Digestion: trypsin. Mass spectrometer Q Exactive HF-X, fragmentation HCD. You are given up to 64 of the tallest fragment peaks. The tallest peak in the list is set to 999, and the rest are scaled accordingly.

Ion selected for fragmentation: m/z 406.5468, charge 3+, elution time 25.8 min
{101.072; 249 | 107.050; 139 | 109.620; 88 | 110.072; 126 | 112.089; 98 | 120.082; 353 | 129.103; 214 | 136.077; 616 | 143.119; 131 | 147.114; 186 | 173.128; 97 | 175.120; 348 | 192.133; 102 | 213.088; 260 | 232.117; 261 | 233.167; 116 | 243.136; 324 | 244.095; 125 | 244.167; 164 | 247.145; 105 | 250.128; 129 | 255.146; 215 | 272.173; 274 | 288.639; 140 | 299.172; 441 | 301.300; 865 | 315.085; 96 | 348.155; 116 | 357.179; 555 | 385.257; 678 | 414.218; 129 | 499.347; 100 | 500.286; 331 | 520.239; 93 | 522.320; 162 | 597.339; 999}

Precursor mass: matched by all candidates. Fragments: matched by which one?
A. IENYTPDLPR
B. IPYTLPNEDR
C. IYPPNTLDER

A.

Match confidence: confident
Peaks accounted for: {"imm(R-NH3)": 112.09, "imm(Y)": 136.08, "y1": 175.12, "int(PD)": 213.09, "b2": 243.14, "int(EN)": 244.10, "y2-NH3": 255.15, "y2": 272.17, "y5++": 299.17, "b3": 357.18, "y3": 385.26, "y4": 500.29, "b4": 520.24, "y5": 597.34}